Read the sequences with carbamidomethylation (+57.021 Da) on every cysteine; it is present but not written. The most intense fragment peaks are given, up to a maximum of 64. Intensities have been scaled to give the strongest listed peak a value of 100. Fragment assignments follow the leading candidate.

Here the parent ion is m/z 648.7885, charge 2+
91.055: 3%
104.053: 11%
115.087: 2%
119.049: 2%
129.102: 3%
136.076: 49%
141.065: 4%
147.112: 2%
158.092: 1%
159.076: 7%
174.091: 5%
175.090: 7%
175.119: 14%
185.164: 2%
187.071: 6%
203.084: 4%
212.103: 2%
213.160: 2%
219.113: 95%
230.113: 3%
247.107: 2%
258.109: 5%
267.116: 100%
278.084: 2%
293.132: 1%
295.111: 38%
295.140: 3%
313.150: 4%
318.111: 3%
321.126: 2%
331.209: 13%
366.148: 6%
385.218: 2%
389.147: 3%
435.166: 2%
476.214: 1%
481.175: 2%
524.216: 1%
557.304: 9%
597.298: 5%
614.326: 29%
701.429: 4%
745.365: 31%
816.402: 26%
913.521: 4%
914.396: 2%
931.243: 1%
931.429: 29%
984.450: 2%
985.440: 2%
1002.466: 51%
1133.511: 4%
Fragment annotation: {"267.12": "a(2)", "1002.47": "y(10)", "136.08": "immonium Y", "295.11": "b(2)", "745.37": "y(7)", "931.43": "y(9)", "614.33": "y(6)", "816.40": "y(8)", "175.12": "y(1)", "331.21": "y(3)", "104.05": "immonium M", "557.30": "y(5)", "175.09": "int(MA-CO)", "159.08": "int(AN[Deamidated]-CO)", "366.15": "b(3)", "187.07": "int(AN[Deamidated])", "258.11": "int(AN[Deamidated]A)", "597.30": "y(6)-NH3", "1133.51": "y(11)", "203.08": "int(MA)", "389.15": "int(MAN[Deamidated]A)", "318.11": "int(MAN[Deamidated])", "984.45": "y(10)-H2O", "481.18": "b(4)", "914.40": "y(9)-NH3", "985.44": "y(10)-NH3", "158.09": "y(1)-NH3"}
Proposed sequence: YMAN[Deamidated]AMGPEGVR
Confidence: very strong
Other candidates: n/a
Calculated monoisotopic mass: 1295.5638 Da; Precursor mass error: -1.1 ppm; Explained intensity: 75%; Backbone bonds with an ion: 9 of 11; Protein: Enoyl-[acyl-carrier-protein] reductase [NADH] FabI (fabI, P0AEK5); Organism: Escherichia coli; Precursor neutral mass: 1295.562 Da; Order not shown by the fragments: P8-E9, G10-V11

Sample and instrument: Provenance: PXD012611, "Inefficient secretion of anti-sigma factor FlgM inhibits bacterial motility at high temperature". The sample analysed here came from Escherichia coli. SLS lysis with heat and sonication, reduction, alkylation, trypsin digestion, C18 cleanup; pooled peptides split into 6 high-pH fractions for library; nanoLC C18 on Q Exactive Plus, DDA top10 for library, DIA 19 windows for samples. Sample conditions: run type: fraction series; material: cells; pool: peptides of all growth temperatures (37°C and 42°C); extract: high pH reversed-phase peptide fraction. Peptides were produced with trypsin as the protease.